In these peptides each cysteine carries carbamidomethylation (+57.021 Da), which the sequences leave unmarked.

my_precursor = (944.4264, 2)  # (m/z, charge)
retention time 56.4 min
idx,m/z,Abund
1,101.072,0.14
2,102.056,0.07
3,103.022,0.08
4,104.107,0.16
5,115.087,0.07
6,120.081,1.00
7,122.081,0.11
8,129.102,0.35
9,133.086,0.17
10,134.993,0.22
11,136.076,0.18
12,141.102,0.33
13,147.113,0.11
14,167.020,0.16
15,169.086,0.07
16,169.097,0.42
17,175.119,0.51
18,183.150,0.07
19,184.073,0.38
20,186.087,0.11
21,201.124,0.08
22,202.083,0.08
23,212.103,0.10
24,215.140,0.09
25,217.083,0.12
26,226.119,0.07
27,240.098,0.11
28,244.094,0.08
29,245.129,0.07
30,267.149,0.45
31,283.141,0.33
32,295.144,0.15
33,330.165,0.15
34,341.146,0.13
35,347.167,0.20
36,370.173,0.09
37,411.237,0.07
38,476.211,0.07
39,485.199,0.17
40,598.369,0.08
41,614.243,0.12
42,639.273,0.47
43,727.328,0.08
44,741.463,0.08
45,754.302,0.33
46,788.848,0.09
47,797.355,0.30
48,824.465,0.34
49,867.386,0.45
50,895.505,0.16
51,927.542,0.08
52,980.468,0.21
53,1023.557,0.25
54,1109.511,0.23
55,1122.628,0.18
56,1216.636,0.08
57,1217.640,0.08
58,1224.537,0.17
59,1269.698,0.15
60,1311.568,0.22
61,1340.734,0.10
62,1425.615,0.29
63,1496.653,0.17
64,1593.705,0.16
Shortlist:
1. FFPANSDEIIDYEGDR | 0.99
Formula: C84H118N20O30
Calculated monoisotopic mass: 1886.8323 Da
Intensity explained: 64%
Bond coverage: 13 of 15
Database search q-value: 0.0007
Matched peaks: 120.081 is immonium F; 175.119 is y1; 639.273 is y5; 867.386 is y7; 267.149 is a2; 169.097 is internal-PA; 184.073 is internal-NS-H2O; 754.302 is y6; 283.141 is internal-PAN; 141.102 is internal-PA-CO; 797.355 is y14++; 1425.615 is y12; 1109.511 is y9; 1311.568 is y11; 980.468 is y8; 347.167 is y3; 136.076 is immonium Y; 1496.653 is y13; 1224.537 is y10; 485.199 is internal-PANSD; 1593.705 is y14; 295.144 is b2; 614.243 is internal-PANSDE; 186.087 is internal-AN; 370.173 is internal-PANS; 788.848 is y14-NH3++; 202.083 is internal-NS; 245.129 is internal-FP; 102.056 is immonium E; 476.211 is y4

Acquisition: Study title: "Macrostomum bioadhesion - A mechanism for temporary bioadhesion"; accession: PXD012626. Taxon: Macrostomum lignano. Sample details: strain: DV1. Protein digestion was performed with trypsin. Instrument used: Q Exactive. Fragmentation used: HCD.